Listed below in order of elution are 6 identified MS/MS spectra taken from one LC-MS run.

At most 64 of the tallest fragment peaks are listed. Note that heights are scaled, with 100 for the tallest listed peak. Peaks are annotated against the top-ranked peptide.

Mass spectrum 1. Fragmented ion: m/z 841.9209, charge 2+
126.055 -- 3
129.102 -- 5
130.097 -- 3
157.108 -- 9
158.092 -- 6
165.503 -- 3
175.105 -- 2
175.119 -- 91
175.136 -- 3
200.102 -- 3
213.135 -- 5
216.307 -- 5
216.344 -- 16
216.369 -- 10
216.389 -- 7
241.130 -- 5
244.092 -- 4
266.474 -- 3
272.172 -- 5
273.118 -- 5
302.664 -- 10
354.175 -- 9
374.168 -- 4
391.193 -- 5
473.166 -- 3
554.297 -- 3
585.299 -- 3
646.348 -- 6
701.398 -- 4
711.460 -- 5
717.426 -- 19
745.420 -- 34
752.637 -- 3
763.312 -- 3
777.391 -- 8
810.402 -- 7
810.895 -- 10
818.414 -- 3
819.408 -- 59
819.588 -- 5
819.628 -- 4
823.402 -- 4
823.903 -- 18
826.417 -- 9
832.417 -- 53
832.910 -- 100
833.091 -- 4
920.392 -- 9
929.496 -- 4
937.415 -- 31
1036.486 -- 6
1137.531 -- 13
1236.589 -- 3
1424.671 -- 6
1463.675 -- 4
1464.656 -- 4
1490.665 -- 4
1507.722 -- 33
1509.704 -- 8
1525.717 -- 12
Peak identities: y1+ +R (175.119); y3+ +TD (391.193); y9+ (937.415); y10+ +V (1036.486); y11+ +T (1137.531); y12+ +V (1236.589); y14+ +TS (1424.671); y15+ +T (1525.717); b6+ (646.348); b7+ +V (745.420); b9+ +PS (929.496); b15+ (1507.722); y1-H2O+ (157.108); y1-NH3+ (158.092); y2-NH3+ (273.118); y3-NH3+ (374.168); y9-NH3+ (920.392); b2-NH3+ (241.130); b15-NH3+ (1490.665); a7+ (717.426); parent-H2O++ (832.417); parent-NH3++ (832.910)
Candidate sequences:
* RTTSVTVPSSTSSTDR picked at isotope +1	0.99
Backbone bonds with an ion: 9 of 15
Species: Echinococcus multilocularis

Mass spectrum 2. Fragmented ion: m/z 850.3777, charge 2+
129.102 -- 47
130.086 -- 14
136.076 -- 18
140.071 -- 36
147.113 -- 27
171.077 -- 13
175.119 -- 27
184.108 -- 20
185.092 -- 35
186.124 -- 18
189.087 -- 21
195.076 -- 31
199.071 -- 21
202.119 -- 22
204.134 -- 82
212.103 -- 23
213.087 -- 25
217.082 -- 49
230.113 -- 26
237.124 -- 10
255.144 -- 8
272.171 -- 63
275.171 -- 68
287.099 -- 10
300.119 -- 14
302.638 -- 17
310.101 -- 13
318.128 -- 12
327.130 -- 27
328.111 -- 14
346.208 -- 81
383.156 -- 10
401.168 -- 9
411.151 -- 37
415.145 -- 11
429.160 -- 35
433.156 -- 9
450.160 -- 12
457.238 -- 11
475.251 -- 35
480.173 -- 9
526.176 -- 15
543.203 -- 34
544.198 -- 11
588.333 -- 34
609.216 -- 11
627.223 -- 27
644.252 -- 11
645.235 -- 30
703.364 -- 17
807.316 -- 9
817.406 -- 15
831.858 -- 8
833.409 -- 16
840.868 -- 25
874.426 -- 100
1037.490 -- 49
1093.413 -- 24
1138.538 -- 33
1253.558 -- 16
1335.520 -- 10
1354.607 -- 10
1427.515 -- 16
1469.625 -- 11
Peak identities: y1+ +K (147.113); y2+ +G (204.134); y3+ +A (275.171); y4+ +A (346.208); y5+ +E (475.251); y6+ +L (588.333); y7+ +D (703.364); y8+ +N (817.406); y9+ +G (874.426); y10+ +Y (1037.490); y11+ +T (1138.538); y12+ +D (1253.558); y13+ +T (1354.607); b2+ +QT (230.113); y1-H2O+ (129.102); y1-NH3+ (130.086); y2-H2O+ (186.124); y5-H2O+ (457.238); b2-H2O+ (212.103); b2-NH3+ (213.087); b3-H2O+ (327.130); b3-NH3+ (328.111); b4-NH3+ (429.160); b5-H2O+ (543.203); b6-H2O+ (644.252); b6-NH3+ (645.235); b7-H2O+ (807.316); b10-H2O+ (1093.413); a2+ (202.119); parent-H2O++ (840.868); int. TD-CO (189.087); int. TD-H2O (199.071); int. TD (217.082); int. GND (287.099); int. TDT-H2O (300.119); int. TDT (318.128); int. TDTD (433.156); int. YGND (450.160); imm. Y (136.076)
Candidate sequences:
* QTDTDTYGNDLEAAGK picked at isotope +1	0.99
Backbone bonds with an ion: 14 of 15

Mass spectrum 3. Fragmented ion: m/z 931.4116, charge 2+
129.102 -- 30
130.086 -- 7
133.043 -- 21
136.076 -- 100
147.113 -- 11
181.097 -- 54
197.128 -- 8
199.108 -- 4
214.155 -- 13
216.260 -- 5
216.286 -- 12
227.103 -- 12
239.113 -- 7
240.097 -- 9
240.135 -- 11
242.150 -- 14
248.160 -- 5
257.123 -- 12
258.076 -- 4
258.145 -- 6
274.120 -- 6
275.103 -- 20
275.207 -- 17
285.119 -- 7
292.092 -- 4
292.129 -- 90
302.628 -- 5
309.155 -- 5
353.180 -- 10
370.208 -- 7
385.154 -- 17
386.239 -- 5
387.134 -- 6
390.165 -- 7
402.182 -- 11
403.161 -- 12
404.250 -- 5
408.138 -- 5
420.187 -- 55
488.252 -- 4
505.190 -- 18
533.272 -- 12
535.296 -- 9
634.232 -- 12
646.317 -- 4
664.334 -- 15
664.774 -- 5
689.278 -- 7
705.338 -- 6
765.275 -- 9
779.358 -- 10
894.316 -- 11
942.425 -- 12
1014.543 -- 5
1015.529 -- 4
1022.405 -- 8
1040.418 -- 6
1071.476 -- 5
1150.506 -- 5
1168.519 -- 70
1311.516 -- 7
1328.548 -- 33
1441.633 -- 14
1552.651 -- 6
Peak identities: y1+ +K (147.113); y2+ +K (275.207); y3+ +E (404.250); y4+ +M (535.296); y5+ +E (664.334); y6+ +D (779.358); y7+ +Y (942.425); y9+ +PE (1168.519); y10+ +C[Carbamidomethyl] (1328.548); y10++ (664.774); y11+ +L (1441.633); b2+ +YQ (292.129); b3+ +Q (420.187); b4+ +L (533.272); y1-H2O+ (129.102); y1-NH3+ (130.086); y3-H2O+ (386.239); y5-H2O+ (646.317); y9-H2O+ (1150.506); y10-NH3+ (1311.516); y12-NH3+ (1552.651); b2-H2O+ (274.120); b2-NH3+ (275.103); b3-NH3+ (403.161); int. PE-CO (199.108); int. QL-CO (214.155); int. PE (227.103); int. EK-H2O (240.135); int. QL (242.150); int. QQ (257.123); int. EK (258.145); int. QQL (370.208); int. C[Carbamidomethyl]PE (387.134); int. PEY (390.165); int. QLC[Carbamidomethyl] (402.182); int. EYD (408.138); int. PEYD (505.190); int. PEYDE (634.232); int. PEYDEM (765.275); imm. C(cam) (133.043); imm. Y (136.076)
Candidate sequences:
* YQQLC[Carbamidomethyl]PEYDEMEKK picked at isotope +1	0.99
Backbone bonds with an ion: 11 of 13
Species: Echinococcus multilocularis

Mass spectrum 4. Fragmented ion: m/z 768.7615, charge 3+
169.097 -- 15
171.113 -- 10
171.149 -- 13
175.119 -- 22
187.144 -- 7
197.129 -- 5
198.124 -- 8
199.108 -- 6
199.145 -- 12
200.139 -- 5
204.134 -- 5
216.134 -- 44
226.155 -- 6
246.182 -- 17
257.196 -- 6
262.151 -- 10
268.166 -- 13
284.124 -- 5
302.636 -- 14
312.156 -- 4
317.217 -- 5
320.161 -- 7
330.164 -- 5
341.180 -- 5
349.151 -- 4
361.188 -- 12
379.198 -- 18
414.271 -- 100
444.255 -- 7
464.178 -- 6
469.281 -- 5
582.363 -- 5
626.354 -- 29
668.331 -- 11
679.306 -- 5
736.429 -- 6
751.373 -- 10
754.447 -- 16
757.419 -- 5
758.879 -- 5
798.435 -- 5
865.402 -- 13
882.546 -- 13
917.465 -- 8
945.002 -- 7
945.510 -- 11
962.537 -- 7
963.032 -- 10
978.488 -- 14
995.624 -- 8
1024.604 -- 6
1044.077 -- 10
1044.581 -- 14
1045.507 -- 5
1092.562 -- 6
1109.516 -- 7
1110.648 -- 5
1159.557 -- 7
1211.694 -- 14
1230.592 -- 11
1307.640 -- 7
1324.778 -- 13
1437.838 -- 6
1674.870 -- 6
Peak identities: y2+ +VK (246.182); y3+ +A (317.217); y4+ +P (414.271); y6+ +PD (626.354); y7+ +K (754.447); y8+ +K (882.546); y9+ +I (995.624); y10+ +D (1110.648); y11+ +T (1211.694); y12+ +L (1324.778); y18++ (962.537); y19++ +Y (1044.077); b2+ +SK (216.134); b3+ +Y (379.198); b6+ +GQD (679.306); b8+ +SV (865.402); b9+ +I (978.488); b12+ +LTD (1307.640); b17++ (945.002); y7-H2O+ (736.429); b2-H2O+ (198.124); b2-NH3+ (199.108); b3-H2O+ (361.188); int. PA (169.097); int. AV (171.113); int. KP (226.155); int. KK (257.196); int. PAV (268.166); int. DPA (284.124); int. LTD-H2O (312.156); int. LTD (330.164); int. KPD (341.180); int. YGQ (349.151); int. YGQD (464.178); b17++ iso1 (945.510); y18++ iso1 (963.032); y19++ iso1 (1044.581)
Candidate sequences:
* SKYGQDSVILTDIKKPDPAVK picked at isotope +2	0.99
Backbone bonds with an ion: 14 of 20
Species: Echinococcus multilocularis

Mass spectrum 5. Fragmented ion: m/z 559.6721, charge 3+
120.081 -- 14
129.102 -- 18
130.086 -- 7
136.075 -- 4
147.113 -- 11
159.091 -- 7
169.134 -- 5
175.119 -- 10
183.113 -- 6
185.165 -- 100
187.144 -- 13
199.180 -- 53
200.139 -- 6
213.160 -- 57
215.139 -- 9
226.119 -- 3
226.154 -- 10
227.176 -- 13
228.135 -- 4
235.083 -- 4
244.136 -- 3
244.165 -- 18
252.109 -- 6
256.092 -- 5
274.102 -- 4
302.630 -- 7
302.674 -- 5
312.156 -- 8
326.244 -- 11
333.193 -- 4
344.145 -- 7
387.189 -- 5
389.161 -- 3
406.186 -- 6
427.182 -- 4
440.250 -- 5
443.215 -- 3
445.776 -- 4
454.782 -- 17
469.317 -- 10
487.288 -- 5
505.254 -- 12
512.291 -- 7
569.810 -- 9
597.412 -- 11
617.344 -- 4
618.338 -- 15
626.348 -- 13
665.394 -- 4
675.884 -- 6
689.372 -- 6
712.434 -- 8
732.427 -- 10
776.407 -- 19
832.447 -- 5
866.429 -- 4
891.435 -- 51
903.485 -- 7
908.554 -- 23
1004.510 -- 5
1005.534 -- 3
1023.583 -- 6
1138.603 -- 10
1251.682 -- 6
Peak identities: y1+ +K (147.113); y2+ +P (244.165); y4+ +PK (469.317); y5+ +K (597.412); y6+ +D (712.434); y8+ +PV (908.554); y8++ (454.782); y9+ +D (1023.583); y9++ (512.291); y10+ +D (1138.603); y10++ (569.810); y11+ +I (1251.682); y11++ (626.348); y12++ +V (675.884); y13++ +L (732.427); b2+ +VI (213.160); b3+ +L (326.244); y1-H2O+ (129.102); y1-NH3+ (130.086); y2-H2O+ (226.154); y8-H2O++ (445.776); y11-H2O++ (617.344); a2+ (185.165); int. IL-CO (199.180); int. IL (227.176); int. DPV (312.156); int. IDD (344.145); int. DDPV (427.182); int. PVDK (440.250); int. VIDD (443.215); int. PVDKPK (665.394)
Candidate sequences:
* VILVIDDPVDKPKPK picked at isotope +1	0.99
Backbone bonds with an ion: 11 of 14
Species: Echinococcus multilocularis

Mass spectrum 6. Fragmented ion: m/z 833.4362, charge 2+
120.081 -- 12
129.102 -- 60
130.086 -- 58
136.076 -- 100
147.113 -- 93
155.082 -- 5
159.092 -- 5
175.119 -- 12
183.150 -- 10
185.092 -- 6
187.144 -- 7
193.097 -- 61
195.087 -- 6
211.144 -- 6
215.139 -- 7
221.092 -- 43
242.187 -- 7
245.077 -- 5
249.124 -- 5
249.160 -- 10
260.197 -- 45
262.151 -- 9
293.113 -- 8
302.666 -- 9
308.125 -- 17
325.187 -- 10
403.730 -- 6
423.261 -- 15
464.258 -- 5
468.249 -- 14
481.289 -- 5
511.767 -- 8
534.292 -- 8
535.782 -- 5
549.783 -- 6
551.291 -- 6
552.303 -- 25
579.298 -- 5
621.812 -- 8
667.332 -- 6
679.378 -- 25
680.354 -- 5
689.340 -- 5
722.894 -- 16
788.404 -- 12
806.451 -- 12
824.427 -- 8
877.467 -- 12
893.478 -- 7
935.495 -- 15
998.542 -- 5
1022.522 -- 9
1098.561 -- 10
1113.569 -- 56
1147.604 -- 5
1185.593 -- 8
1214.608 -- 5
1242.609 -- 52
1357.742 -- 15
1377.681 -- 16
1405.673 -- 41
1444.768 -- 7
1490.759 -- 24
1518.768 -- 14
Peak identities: y1+ +K (147.113); y2+ +I (260.197); y3+ +Y (423.261); y4+ +E (552.303); y5+ +D (667.332); y7+ +PL (877.467); y9+ +NR (1147.604); y11+ +PL (1357.742); y11++ (679.378); y12+ +S (1444.768); y12++ (722.894); b2+ +GY (221.092); b3+ +S (308.125); b7+ (788.404); b9+ +PL (998.542); b10+ +D (1113.569); b11+ +E (1242.609); b11++ (621.812); b12+ +Y (1405.673); b13+ +I (1518.768); y1-H2O+ (129.102); y1-NH3+ (130.086); y2-H2O+ (242.187); y4-H2O+ (534.292); a2+ (193.097); a12+ (1377.681); a13+ (1490.759); parent-NH3++ (824.427); int. PL-CO (183.150); int. SP (185.092); int. PL (211.144); int. DE (245.077); int. EY (293.113); int. PLN (325.187); int. PLNR (481.289); imm. Y (136.076)
Candidate sequences:
* GYSPLNRPLDEYIK picked at isotope +1	0.99
Backbone bonds with an ion: 9 of 13
Species: Echinococcus multilocularis

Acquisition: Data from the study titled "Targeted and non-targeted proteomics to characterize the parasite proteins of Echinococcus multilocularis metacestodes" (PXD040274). The origin of the sample is Echinococcus multilocularis. Experimental condition: material: metacestode vesicle tissue; method: nanoLC C18, Q Exactive, data-dependent label-free. Protein digestion was performed with trypsin. The experiment used HCD for fragmentation.